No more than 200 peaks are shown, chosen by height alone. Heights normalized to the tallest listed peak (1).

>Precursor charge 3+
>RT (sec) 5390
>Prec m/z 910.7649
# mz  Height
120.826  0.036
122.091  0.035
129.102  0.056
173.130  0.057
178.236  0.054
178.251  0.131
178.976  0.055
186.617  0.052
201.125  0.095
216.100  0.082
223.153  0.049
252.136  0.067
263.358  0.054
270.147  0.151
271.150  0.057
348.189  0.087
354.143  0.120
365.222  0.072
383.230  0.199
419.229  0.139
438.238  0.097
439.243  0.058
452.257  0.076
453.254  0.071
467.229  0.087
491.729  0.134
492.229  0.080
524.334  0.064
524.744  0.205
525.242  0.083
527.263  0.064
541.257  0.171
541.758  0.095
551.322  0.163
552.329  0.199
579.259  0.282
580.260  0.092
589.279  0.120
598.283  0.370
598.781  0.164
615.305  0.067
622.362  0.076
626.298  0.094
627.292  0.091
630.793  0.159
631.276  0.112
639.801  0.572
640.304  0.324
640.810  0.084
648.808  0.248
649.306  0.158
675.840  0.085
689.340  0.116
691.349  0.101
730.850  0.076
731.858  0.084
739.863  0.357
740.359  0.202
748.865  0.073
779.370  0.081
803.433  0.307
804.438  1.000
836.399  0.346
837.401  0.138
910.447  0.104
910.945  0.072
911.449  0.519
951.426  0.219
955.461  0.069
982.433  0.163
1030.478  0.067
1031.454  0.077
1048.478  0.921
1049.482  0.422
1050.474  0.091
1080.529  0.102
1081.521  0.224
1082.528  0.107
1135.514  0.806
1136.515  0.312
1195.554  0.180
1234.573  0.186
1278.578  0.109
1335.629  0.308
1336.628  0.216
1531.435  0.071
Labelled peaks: 129.10: y1-H2O; 173.13: internal-TV-CO; 201.13: internal-TV; 216.10: internal-NT; 348.19: y4; 354.14: b3; 419.23: y5; 467.23: b4; 491.73: b9++; 492.23: b9++ iso1; 524.74: y11++; 525.24: y11++ iso1; 541.26: b10++; 541.76: b10++ iso1; 579.26: y6; 580.26: y6 iso1; 589.28: b11-H2O++; 598.28: b11++; 598.78: b11++ iso1; 639.80: b12-H2O++; 640.30: b12-H2O++ iso1; 640.81: b12-H2O++ iso2; 648.81: b12++; 649.31: b12++ iso1; 689.34: b13-H2O++; 739.86: b14-H2O++; 740.36: b14-H2O++ iso1; 748.87: b14++; 779.37: y8; 836.40: y9; 837.40: y9 iso1; 951.43: y10; 982.43: b9; 1030.48: y11-H2O; 1031.45: y11-NH3; 1048.48: y11; 1049.48: y11 iso1; 1081.52: b10; 1082.53: b10 iso1; 1135.51: y12; 1136.52: y12 iso1; 1195.55: b11; 1234.57: y13; 1278.58: b12-H2O; 1335.63: y14; 1336.63: y14 iso1
Possible identities:
1) TN[Deamidated]HIGHTGYVNTVTVSPDGSLC[Carbamidomethyl]ASGGK [very likely, 90%]
Mods: deamidation on N2 and carbamidomethylation on C22
Theoretical neutral mass: 2729.2715 Da
Precursor error: +0.5 ppm
Bond coverage: 16 of 26
Protein match: Small ribosomal subunit protein RACK1 (rack-1, Q21215)
Taxon: Caenorhabditis elegans
Precursor neutral mass: 2729.273 Da
Order not shown by the fragments: T1-H3, G5-Y9, S20-L21, S24-K27

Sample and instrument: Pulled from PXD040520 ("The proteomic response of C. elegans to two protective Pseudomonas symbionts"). organism=Caenorhabditis elegans. Experimental condition: material: whole body; genotype: wild type; treatment: Pseudomonas lurida MYb11; time: 12 h post L4 (young adult); medium: peptone-free medium plates. Digestion enzyme: trypsin. The measurements used Orbitrap Fusion Lumos as the mass spectrometer and HCD for fragmentation.